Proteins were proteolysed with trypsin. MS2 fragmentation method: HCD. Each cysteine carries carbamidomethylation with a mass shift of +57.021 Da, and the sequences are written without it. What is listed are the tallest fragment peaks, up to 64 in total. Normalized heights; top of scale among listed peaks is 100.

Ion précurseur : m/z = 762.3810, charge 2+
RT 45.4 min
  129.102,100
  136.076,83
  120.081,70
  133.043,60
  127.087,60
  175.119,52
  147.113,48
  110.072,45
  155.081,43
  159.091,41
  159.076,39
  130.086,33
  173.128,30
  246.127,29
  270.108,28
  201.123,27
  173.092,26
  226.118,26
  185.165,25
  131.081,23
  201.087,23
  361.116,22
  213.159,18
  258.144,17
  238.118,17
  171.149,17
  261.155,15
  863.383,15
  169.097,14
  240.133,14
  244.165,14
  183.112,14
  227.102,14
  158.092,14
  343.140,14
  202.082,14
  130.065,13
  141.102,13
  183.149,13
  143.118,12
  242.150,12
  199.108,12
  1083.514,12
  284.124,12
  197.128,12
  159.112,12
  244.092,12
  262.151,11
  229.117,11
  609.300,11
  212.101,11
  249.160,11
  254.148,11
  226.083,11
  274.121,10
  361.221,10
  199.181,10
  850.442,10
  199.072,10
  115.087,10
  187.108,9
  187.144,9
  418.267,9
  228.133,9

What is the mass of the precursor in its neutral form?
1522.747 Da, the result of (m/z minus 1.00728) times 2.

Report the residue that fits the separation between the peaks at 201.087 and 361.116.
gap=160.029; residue=cysteine (C) with carbamidomethylation; residue mass=160.031

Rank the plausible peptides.
AECLSILQNSFNK
Reliability: 98%
Runners-up: none found

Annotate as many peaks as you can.
147.113 y1 | 261.155 y2 | 609.300 y5 | 850.442 y7 | 201.087 b2 | 361.116 b3 | 129.102 y1-H2O | 130.086 y1-NH3 | 173.092 a2 | 120.081 immonium F | 133.043 immonium C(cam)

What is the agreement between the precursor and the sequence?
+1.6 ppm, based on a calculated m/z of 762.3798.

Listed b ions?
b2 and b3.

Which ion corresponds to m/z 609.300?
m/z: 609.300 | Ion: y5 | Description: the last 5 residues (NSFNK), charge 1+

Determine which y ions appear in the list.
y1, y2, y5 and y7.